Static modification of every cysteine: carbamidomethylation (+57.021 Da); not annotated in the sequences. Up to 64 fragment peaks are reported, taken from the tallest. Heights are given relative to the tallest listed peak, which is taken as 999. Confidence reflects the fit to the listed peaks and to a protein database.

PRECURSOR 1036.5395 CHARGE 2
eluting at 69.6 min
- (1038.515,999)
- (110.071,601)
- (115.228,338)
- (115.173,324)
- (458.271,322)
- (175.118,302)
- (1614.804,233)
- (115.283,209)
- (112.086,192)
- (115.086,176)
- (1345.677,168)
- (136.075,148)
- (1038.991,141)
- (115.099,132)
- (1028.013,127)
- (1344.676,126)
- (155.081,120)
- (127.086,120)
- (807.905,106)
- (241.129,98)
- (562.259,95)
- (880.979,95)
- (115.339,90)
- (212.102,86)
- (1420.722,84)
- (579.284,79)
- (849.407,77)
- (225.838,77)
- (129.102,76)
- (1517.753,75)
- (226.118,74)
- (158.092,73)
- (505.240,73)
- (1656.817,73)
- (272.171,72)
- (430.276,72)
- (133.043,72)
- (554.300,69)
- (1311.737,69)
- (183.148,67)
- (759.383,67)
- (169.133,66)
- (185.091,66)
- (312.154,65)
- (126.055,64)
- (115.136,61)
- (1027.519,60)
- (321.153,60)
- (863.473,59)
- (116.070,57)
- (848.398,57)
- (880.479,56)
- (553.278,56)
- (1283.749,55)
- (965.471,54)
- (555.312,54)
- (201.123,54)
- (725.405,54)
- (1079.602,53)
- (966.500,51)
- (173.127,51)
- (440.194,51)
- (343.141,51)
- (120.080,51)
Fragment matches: y1 +R (175.118), y5 (579.284), y8 +CLL (965.471), y12 (1420.722), y13 +P (1517.753), y13++ (759.383), y14 +P (1614.804), y14++ (807.905), b2 +LS (201.123), b4 +TR (458.271), b8 (863.473), b10++ +MI (554.300), y1-NH3 (158.092), y2-NH3 (321.153), y4-NH3 (505.240), y5-NH3 (562.259), a2 (173.127), a4 (430.276), precursor-H2O++ (1027.519), precursor-NH3++ (1028.013), int. PNM (343.141), int. PPNM (440.194), int. PPNMI (553.278), R-NH3 immonium (112.086), C(cam) immonium (133.043), Y immonium (136.075)
Potential peptides:
1. LSTRPPPNMICLLGPSYR [highly likely, 90%]
Intensity explained: 34%
Backbone bonds with an ion: 8 of 17
From protein: Bromodomain-containing protein 7 (BRD7, Q9NPI1)
Species: Homo sapiens

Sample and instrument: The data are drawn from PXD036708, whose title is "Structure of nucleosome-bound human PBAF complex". The sample analysed here came from Homo sapiens. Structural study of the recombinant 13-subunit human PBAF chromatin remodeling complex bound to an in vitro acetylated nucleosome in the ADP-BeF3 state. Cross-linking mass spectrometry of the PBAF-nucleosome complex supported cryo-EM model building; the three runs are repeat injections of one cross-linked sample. Sample details: strain: Expi293F; material: purified recombinant PBAF complex bound to acetylated nucleosome; treatment: DSS cross-linking with ADP-BeF3. Proteins were subjected to digestion with trypsin. Note that the data were acquired on Q Exactive with HCD fragmentation.